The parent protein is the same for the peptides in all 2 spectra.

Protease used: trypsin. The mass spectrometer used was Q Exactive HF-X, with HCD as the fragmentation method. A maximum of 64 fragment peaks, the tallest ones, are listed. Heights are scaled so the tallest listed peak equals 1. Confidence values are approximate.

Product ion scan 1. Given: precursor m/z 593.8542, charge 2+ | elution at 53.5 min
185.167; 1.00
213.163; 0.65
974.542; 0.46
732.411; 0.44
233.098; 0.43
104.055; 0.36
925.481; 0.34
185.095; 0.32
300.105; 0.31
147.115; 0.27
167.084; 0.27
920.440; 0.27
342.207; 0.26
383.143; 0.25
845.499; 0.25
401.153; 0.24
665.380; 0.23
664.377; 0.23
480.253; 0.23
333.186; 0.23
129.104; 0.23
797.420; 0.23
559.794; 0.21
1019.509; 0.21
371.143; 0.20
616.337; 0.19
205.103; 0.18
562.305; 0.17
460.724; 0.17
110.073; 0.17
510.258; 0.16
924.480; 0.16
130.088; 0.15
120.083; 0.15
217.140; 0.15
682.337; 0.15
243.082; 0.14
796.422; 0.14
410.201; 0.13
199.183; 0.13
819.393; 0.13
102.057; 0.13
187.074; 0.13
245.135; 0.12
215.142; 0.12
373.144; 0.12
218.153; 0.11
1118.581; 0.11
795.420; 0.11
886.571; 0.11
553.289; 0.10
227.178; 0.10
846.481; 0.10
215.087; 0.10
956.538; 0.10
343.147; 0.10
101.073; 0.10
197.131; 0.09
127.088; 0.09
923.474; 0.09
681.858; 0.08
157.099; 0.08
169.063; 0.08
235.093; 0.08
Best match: LVEIGLTQWK
ID confidence: almost certain
Alternative assignments: none
Explained peaks:
185.167; 1.00 a2
213.163; 0.65 b2
974.542; 0.46 y8
732.411; 0.44 y6
233.098; 0.43 ?
104.055; 0.36 ?
925.481; 0.34 ?
185.095; 0.32 ?
300.105; 0.31 ?
147.115; 0.27 y1
167.084; 0.27 ?
920.440; 0.27 ?
342.207; 0.26 b3
383.143; 0.25 ?
845.499; 0.25 y7
401.153; 0.24 ?
665.380; 0.23 ?
664.377; 0.23 ?
480.253; 0.23 ?
333.186; 0.23 ?
129.104; 0.23 y1-H2O
797.420; 0.23 ?
559.794; 0.21 ?
1019.509; 0.21 ?
371.143; 0.20 ?
616.337; 0.19 ?
205.103; 0.18 ?
562.305; 0.17 y4
460.724; 0.17 ?
110.073; 0.17 ?
510.258; 0.16 ?
924.480; 0.16 ?
130.088; 0.15 y1-NH3
120.083; 0.15 ?
217.140; 0.15 ?
682.337; 0.15 ?
243.082; 0.14 ?
796.422; 0.14 ?
410.201; 0.13 ?
199.183; 0.13 ?
819.393; 0.13 ?
102.057; 0.13 Imm-E
187.074; 0.13 ?
245.135; 0.12 ?
215.142; 0.12 ?
373.144; 0.12 ?
218.153; 0.11 ?
1118.581; 0.11 ?
795.420; 0.11 ?
886.571; 0.11 ?
553.289; 0.10 ?
227.178; 0.10 ?
846.481; 0.10 ?
215.087; 0.10 ?
956.538; 0.10 y8-H2O
343.147; 0.10 ?
101.073; 0.10 Imm-Q
197.131; 0.09 ?
127.088; 0.09 ?
923.474; 0.09 ?
681.858; 0.08 ?
157.099; 0.08 ?
169.063; 0.08 ?
235.093; 0.08 ?
Probable second peptide in the scan: EGMTMIVVTHEMGFAK/3 at m/z 594.30, with b2 187.074, y2 218.153, y5 553.289, y7 819.393, y8 920.440, y9 1019.509, y10 1118.581

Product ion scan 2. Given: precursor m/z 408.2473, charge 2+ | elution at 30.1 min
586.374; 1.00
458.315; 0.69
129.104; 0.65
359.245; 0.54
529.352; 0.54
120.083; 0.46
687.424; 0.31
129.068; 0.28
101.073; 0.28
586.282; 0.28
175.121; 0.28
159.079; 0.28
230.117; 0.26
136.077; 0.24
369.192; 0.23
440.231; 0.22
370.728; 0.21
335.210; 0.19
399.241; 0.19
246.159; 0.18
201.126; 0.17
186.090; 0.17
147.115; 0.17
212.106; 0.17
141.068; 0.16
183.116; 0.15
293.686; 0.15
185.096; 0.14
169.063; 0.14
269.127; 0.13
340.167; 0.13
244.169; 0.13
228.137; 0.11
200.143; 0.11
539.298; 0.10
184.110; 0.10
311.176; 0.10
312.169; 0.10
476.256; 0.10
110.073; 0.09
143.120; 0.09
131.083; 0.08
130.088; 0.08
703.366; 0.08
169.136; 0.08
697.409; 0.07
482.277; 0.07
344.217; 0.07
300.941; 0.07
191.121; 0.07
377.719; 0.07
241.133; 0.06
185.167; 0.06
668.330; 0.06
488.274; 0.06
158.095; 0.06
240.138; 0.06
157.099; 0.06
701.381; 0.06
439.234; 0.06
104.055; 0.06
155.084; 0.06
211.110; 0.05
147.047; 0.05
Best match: GATGAVLAR
ID confidence: almost certain
Alternative assignments: none
Explained peaks:
586.374; 1.00 y6
458.315; 0.69 y4
129.104; 0.65 ?
359.245; 0.54 y3
529.352; 0.54 y5
120.083; 0.46 ?
687.424; 0.31 y7
129.068; 0.28 b2
101.073; 0.28 a2
586.282; 0.28 ?
175.121; 0.28 y1
159.079; 0.28 TG internal
230.117; 0.26 b3
136.077; 0.24 ?
369.192; 0.23 ?
440.231; 0.22 ?
370.728; 0.21 y8-H2O(2+)
335.210; 0.19 y7-H2O(2+)
399.241; 0.19 precursor-H2O(2+)
246.159; 0.18 y2
201.126; 0.17 ?
186.090; 0.17 ?
147.115; 0.17 ?
212.106; 0.17 b3-H2O
141.068; 0.16 TG-H2O internal
183.116; 0.15 ?
293.686; 0.15 ?
185.096; 0.14 ?
169.063; 0.14 ?
269.127; 0.13 b4-H2O
340.167; 0.13 b5-H2O
244.169; 0.13 ?
228.137; 0.11 GAV internal
200.143; 0.11 ?
539.298; 0.10 ?
184.110; 0.10 ?
311.176; 0.10 ?
312.169; 0.10 ?
476.256; 0.10 ?
110.073; 0.09 ?
143.120; 0.09 ?
131.083; 0.08 TG-CO internal
130.088; 0.08 ?
703.366; 0.08 ?
169.136; 0.08 ?
697.409; 0.07 ?
482.277; 0.07 ?
344.217; 0.07 y7(2+)
300.941; 0.07 ?
191.121; 0.07 ?
377.719; 0.07 ?
241.133; 0.06 ?
185.167; 0.06 ?
668.330; 0.06 ?
488.274; 0.06 ?
158.095; 0.06 y1-NH3
240.138; 0.06 ?
157.099; 0.06 ?
701.381; 0.06 ?
439.234; 0.06 b6-H2O
104.055; 0.06 ?
155.084; 0.06 ?
211.110; 0.05 ?
147.047; 0.05 ?

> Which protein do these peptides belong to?
Peptidase U32 family protein (RAK27_03600, A0AAW9JR09, Carnobacterium maltaromaticum).

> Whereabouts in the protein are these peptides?
GATGAVLAR (131-139), LVEIGLTQWK (232-241).

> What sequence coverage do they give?
The peptides include 19 of the 306 residues of the protein (6%).